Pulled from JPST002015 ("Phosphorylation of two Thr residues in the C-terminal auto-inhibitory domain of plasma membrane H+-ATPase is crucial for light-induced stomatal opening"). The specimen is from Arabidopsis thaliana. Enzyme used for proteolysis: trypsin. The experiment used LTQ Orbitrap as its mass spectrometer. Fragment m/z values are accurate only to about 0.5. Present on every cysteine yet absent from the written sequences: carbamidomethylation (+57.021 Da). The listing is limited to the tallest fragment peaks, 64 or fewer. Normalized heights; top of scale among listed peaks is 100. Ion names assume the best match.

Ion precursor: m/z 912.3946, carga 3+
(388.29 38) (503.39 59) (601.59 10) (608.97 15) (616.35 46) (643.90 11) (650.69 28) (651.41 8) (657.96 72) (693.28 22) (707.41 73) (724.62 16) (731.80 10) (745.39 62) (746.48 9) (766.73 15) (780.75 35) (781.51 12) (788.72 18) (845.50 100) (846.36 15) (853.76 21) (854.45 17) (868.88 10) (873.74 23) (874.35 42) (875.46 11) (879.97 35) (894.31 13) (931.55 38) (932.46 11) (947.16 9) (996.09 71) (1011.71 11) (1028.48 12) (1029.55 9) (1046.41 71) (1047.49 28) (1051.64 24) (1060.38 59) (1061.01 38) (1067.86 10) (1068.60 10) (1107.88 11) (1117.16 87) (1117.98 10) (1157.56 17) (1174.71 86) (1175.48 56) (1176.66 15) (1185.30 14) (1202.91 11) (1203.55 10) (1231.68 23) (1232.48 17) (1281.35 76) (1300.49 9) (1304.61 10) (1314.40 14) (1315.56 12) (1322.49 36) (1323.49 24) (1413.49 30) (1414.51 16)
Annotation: y4 = 388.29, y5 = 503.39, b11-H3PO4^2 = 608.97, y6 = 616.35, b11^2 = 657.96, b12^2 = 707.41, b13-H3PO4^2 = 731.80, y7 = 745.39, y7 isotope = 746.48, b13^2 = 780.75, b14^2 = 845.50, y8 = 874.35, y8 isotope = 875.46, precursor-H3PO4^3 = 879.97, y9 or b16^2 = 931.55, b17-H3PO4^2 = 947.16, b17^2 = 996.09, b18-H3PO4^2 = 1011.71, y10-H2O or a9 = 1028.48, y10 = 1046.41, y10 isotope = 1047.49, b18-H2O^2 = 1051.64, b18^2 = 1060.38, b19-H3PO4^2 = 1067.86, b19^2 = 1117.16, y11-H2O or a10 = 1157.56, b20^2 = 1174.71, b10 = 1185.30, b21^2 = 1202.91, b22^2 = 1231.68, b23^2 = 1281.35, b11 = 1314.40, b11 isotope = 1315.56, y12 = 1322.49, y12 isotope = 1323.49, b12 = 1413.49, b12 isotope = 1414.51
Peptide call: IPEPS(ph)VHSEEEVFEDGEEIDGGVR - 0.60 or IPEPSVHS(ph)EEEVFEDGEEIDGGVR - 0.40
Measured neutral mass: 2734.162 Da